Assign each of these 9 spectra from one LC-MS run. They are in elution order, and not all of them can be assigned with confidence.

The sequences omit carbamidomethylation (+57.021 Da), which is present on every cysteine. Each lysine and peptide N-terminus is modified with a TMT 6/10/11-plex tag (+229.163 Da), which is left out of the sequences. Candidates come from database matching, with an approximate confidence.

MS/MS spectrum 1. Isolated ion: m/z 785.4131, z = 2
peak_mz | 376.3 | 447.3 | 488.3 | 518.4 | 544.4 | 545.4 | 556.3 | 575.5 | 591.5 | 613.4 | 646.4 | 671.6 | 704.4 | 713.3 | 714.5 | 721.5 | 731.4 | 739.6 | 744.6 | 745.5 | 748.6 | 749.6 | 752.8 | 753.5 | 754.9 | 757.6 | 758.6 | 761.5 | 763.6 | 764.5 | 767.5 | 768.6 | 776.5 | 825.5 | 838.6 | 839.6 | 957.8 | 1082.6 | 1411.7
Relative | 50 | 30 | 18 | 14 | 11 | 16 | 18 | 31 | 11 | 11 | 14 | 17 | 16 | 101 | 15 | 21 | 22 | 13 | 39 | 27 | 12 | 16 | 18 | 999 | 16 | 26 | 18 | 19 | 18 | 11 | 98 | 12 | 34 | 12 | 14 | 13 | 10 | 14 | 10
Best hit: EETGVSM[Oxidation]SQK [90%]
Calculated monoisotopic mass: 1568.8122 Da | Protein: Mitochondrial import inner membrane translocase subunit Tim21 (Timm21, Q8CCM6) | Organism: Mus musculus | Residues the ladder does not order: E1-Q9
Interpreted peaks:
376.3  y1
721.5  y4-NH3
776.5  p-H2O²⁺

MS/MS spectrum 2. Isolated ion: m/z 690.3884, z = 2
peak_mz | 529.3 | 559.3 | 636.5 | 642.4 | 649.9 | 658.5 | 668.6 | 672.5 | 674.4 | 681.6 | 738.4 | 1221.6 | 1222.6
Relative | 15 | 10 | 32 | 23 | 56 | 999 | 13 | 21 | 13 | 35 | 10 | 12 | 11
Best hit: NNAITM[Oxidation]NK [90%]
Calculated monoisotopic mass: 1378.7644 Da | Protein: Nebulin (Neb, A0A571BF58) | Organism: Mus musculus | Residues the ladder does not order: N1-A3, T5-K8
Interpreted peaks:
529.3  b3
642.4  b4
681.6  p-H2O²⁺

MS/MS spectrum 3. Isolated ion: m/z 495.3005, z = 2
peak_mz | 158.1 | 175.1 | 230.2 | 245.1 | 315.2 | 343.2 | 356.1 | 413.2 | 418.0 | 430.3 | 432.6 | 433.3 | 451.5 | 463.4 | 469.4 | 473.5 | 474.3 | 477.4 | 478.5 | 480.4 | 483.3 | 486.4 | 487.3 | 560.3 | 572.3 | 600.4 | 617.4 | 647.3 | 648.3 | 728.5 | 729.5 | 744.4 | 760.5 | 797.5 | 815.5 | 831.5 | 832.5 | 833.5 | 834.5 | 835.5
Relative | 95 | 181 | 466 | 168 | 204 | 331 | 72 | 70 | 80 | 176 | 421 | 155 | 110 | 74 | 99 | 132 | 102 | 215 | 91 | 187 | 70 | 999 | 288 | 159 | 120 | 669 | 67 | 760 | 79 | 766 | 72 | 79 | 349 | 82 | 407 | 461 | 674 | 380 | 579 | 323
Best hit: LSGLQSR [99%]
Calculated monoisotopic mass: 988.5868 Da | Protein: Retinol-binding protein 3 (Rbp3, P49194) | Organism: Mus musculus | Residues the ladder does not order: none
Interpreted peaks:
175.1  y1
560.3  y5
647.3  y6
343.2  b1
430.3  b2
487.3  b3
600.4  b4
728.5  b5
815.5  b6
158.1  y1-NH3
245.1  y2-NH3
413.2  b2-NH3
469.4  b3-H2O
797.5  b6-H2O
315.2  a1
486.4  p-H2O²⁺
648.3  y6 M+1
729.5  b5 M+1

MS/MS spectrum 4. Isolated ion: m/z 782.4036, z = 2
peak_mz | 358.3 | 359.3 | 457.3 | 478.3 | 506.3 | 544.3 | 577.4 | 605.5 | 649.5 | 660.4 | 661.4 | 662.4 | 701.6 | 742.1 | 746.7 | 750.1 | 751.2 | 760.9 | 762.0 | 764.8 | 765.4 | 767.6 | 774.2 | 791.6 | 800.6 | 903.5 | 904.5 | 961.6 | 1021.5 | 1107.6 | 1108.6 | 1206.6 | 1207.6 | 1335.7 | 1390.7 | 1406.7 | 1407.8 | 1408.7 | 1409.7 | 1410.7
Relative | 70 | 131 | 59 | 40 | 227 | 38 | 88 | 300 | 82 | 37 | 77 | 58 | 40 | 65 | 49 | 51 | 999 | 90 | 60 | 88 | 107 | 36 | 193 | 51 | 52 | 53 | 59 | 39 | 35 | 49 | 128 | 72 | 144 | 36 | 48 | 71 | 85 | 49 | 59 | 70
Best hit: QVSTEEGMNLAR [90%]
Calculated monoisotopic mass: 1562.7925 Da | Protein: GTP-binding protein Rit2 (Rit2, P70425) | Organism: Mus musculus | Residues the ladder does not order: T4-E6, G7-N9, L10-R12
Interpreted peaks:
359.3  y3
661.4  y6
1107.6  y10
1206.6  y11
358.3  b1
457.3  b2
544.3  b3
903.5  b6
774.2  p-NH3²⁺

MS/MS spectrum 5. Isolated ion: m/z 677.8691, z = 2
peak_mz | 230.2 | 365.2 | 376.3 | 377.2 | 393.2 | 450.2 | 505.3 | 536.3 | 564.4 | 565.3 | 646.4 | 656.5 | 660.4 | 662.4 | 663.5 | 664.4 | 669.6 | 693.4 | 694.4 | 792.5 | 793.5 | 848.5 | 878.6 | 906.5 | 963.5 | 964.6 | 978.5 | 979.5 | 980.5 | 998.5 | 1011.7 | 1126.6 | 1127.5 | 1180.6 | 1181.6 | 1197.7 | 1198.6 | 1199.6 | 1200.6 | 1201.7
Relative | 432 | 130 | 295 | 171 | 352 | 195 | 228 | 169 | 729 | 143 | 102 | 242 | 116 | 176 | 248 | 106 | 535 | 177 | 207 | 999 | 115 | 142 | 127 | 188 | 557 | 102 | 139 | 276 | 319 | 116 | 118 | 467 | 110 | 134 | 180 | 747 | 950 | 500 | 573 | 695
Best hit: FTSQPGYIGR [90%]
Calculated monoisotopic mass: 1353.7244 Da | Protein: MAM domain-containing protein 2 (Mamdc2, Q8CG85) | Organism: Mus musculus | Residues the ladder does not order: T2-Q4, P5-G9
Interpreted peaks:
662.4  y6
978.5  y9
693.4  b4
1180.6  b9
450.2  a2
565.3  b3 or y5

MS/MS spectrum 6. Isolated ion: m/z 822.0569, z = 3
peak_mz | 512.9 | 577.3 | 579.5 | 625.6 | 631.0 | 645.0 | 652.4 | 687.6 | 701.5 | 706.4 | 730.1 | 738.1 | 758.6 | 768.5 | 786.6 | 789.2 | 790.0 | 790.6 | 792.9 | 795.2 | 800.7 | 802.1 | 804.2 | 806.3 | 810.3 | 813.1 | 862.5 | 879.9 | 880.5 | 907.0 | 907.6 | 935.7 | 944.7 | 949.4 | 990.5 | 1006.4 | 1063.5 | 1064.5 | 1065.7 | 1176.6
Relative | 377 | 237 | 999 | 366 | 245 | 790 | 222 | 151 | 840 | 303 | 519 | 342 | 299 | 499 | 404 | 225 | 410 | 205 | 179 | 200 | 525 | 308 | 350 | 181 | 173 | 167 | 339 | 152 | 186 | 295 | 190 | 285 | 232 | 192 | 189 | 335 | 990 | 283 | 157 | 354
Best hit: TAIHTAAM[Oxidation]DMLGGSGVENQCR [95%]
Calculated monoisotopic mass: 2463.1508 Da | Residues the ladder does not order: T1-H4, T5-D9, G15-V16, N18-R21
Interpreted peaks:
577.3  y4
706.4  y5
862.5  y7
949.4  y8
1006.4  y9
1063.5  y10
1176.6  y11
907.0  y17²⁺
652.4  b4
579.5  b9²⁺
645.0  b10²⁺
701.5  b11²⁺
730.1  b12²⁺
758.6  b13²⁺
802.1  b14²⁺
879.9  b16²⁺
944.7  b17²⁺
935.7  b17-H2O²⁺
1064.5  y10 M+1

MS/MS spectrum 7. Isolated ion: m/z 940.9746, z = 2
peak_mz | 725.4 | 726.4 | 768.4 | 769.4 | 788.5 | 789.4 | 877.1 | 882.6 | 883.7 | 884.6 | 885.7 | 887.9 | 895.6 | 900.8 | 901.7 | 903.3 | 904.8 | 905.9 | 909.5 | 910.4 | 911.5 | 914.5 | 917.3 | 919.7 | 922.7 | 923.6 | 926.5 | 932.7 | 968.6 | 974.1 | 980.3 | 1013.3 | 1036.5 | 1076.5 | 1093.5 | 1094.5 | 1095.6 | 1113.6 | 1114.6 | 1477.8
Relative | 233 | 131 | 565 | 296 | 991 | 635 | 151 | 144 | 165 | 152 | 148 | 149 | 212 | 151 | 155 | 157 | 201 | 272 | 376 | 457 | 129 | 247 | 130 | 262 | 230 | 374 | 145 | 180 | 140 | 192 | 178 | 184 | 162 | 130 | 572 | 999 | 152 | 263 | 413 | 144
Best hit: TLQTDPIDSFETER [90%]
Calculated monoisotopic mass: 1879.9366 Da | Protein: Retinoblastoma-associated protein (Rb1, P13405) | Organism: Mus musculus | Residues the ladder does not order: T1-D5, P6-D8, S9-R14
Interpreted peaks:
768.4  y6
1093.5  y9
788.5  b5
1113.6  b8
1076.5  y9-NH3
769.4  y6 M+1
789.4  b5 M+1

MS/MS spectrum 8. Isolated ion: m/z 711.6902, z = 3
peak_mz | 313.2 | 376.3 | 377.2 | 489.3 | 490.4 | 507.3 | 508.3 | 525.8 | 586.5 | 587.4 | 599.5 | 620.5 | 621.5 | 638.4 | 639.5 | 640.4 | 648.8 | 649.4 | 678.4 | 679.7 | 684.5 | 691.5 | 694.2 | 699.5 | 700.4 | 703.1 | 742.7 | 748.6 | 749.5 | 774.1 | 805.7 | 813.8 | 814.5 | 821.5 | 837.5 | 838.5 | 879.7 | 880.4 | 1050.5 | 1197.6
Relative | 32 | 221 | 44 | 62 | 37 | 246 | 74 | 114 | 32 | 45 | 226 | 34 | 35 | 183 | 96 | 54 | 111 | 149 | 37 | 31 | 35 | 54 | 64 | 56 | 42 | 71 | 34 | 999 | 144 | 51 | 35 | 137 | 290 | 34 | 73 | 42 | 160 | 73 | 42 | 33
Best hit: SCTNESAAFVQAMMK [99%]
Calculated monoisotopic mass: 2132.0470 Da | Protein: Carnitine O-palmitoyltransferase 1, muscle isoform (Cpt1b, Q924X2) | Organism: Mus musculus | Residues the ladder does not order: S1-E5, S6-A8, Q11-A12
Interpreted peaks:
376.3  y1
507.3  y2
638.4  y3
837.5  y5
821.5  b5
1050.5  b8
525.8  b8²⁺
1197.6  b9
599.5  b9²⁺
648.8  b10²⁺
748.6  b12²⁺
813.8  b13²⁺
879.7  b14²⁺
489.3  y2-H2O
691.5  y4-H2O
880.4  a6
377.2  y1 M+1
508.3  y2 M+1
639.5  y3 M+1
838.5  y5 M+1

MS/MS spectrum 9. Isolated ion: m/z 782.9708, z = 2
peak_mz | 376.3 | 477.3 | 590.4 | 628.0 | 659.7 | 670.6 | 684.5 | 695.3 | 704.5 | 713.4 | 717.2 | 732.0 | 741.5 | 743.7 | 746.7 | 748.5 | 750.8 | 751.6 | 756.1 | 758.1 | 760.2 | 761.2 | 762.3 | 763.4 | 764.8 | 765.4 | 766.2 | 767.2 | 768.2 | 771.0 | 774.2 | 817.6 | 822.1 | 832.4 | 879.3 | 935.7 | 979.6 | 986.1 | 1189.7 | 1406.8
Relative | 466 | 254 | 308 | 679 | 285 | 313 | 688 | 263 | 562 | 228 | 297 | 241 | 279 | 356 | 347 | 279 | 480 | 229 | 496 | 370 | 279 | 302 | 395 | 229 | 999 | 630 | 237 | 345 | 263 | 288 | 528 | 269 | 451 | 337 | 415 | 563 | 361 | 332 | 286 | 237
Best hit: ELFESQLLK [50%]
Interpreted peaks:
376.3  y1
817.6  y5
748.5  b4
1189.7  b8
713.4  y4-NH3
774.2  p-H2O²⁺

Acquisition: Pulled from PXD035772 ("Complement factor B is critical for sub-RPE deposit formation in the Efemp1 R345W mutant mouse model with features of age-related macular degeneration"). Species sampled: Mus musculus. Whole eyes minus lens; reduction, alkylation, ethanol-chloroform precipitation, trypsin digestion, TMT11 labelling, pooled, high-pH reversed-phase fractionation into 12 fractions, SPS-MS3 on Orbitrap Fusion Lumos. Protease for the digest: trypsin. How were the spectra acquired? On Orbitrap Fusion Lumos, using CID. Fragment m/z values are accurate only to about 0.5.